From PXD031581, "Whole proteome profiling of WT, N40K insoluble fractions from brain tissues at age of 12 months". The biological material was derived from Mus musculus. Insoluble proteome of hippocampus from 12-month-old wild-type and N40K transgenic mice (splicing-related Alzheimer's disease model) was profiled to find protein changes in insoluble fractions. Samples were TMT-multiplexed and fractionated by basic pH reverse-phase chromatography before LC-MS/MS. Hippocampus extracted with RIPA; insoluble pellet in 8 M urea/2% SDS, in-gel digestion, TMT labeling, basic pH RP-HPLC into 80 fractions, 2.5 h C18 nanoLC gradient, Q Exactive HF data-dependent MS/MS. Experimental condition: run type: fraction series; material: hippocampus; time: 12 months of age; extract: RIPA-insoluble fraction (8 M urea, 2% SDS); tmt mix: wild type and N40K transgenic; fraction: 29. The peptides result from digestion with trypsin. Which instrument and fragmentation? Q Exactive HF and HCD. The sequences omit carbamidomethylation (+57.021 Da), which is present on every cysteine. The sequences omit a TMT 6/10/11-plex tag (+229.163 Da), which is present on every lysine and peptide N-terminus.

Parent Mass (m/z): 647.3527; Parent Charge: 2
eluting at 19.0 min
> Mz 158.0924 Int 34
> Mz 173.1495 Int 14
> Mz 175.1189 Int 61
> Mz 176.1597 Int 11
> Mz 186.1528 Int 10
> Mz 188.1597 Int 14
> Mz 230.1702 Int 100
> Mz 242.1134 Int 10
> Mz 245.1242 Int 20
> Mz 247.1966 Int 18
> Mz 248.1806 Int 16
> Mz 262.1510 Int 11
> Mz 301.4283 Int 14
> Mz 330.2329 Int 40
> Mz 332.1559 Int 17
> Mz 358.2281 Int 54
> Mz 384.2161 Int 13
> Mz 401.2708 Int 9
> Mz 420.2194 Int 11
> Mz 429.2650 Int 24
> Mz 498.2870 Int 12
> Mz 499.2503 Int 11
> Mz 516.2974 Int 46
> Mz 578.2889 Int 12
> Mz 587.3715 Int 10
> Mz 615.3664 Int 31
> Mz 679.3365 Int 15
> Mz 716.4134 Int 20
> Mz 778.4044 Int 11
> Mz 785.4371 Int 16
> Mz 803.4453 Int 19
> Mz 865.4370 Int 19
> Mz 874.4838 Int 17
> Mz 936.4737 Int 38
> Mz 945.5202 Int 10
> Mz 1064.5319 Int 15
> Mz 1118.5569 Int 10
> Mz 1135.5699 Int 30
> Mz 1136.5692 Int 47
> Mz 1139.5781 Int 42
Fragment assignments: tag ion (230.17), y1 (175.12), b1 (358.23), b3 (516.30), a1 (330.23), y10 (936.47), y1-NH3 (158.09), b4 (615.37), b2 (429.27), b5 (716.41), y2-NH3 (245.12), y9 (865.44), b6 (803.45), y3-NH3 (332.16), b7 (874.48), b6-H2O (785.44), y7 (679.34), y6 (578.29), b3-H2O (498.29), y4 (420.22), y2 (262.15), y8 (778.40), a4 (587.37), b8 (945.52), a2 (401.27)
ID: QASVTSAASSR, high, 99%
Modified residues: only the fixed ones; Monoisotopic mass: 1292.6887 Da; Precursor error: +1.6 ppm; Intensity explained: 71%; Backbone bonds with an ion: 10 of 10; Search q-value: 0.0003; Precursor neutral mass: 1292.691 Da; Stretches of unproven order: none